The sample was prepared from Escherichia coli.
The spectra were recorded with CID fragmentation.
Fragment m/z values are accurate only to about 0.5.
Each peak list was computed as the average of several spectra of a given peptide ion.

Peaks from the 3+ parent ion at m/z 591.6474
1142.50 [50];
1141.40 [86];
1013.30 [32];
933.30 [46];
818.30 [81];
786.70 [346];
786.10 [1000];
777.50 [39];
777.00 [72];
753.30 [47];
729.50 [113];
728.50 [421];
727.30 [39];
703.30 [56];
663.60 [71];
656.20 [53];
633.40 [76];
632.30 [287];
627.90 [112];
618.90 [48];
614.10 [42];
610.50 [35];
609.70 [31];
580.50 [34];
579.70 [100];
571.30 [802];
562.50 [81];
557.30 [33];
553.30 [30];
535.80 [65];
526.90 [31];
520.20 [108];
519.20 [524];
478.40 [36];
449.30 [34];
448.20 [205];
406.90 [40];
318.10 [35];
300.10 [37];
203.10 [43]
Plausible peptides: {"TTDPLKALDDAIASVDK": 0.99}
Molecular formula: C76H129N19O29 | Calculated mass: 1771.9204 Da | Matched intensity: 81% | Protein: Flagellin (fliC, P04949) | Species: Escherichia coli | Stretches of unproven order: P4-K6, S14-K17
Marked peaks:
1142.50 [50] = b11+ isotope;
1141.40 [86] = b11+;
1013.30 [32] = unknown;
933.30 [46] = y9+;
818.30 [81] = y8+;
786.70 [346] = unknown;
786.10 [1000] = y15++;
777.50 [39] = unknown;
777.00 [72] = y15-H2O++;
753.30 [47] = unknown;
729.50 [113] = unknown;
728.50 [421] = y14++;
727.30 [39] = b7+;
703.30 [56] = y7+;
663.60 [71] = unknown;
656.20 [53] = b6+;
633.40 [76] = y6+ isotope;
632.30 [287] = y6+;
627.90 [112] = b12++;
618.90 [48] = b12-H2O++;
614.10 [42] = unknown;
610.50 [35] = unknown;
609.70 [31] = unknown;
580.50 [34] = unknown;
579.70 [100] = unknown;
571.30 [802] = b11++;
562.50 [81] = b11-H2O++ or b11-NH3++;
557.30 [33] = unknown;
553.30 [30] = unknown;
535.80 [65] = b10++;
526.90 [31] = unknown;
520.20 [108] = y5+ isotope;
519.20 [524] = y5+;
478.40 [36] = b9++;
449.30 [34] = y4+ isotope;
448.20 [205] = y4+;
406.90 [40] = unknown;
318.10 [35] = b3+;
300.10 [37] = b3-H2O+;
203.10 [43] = b2+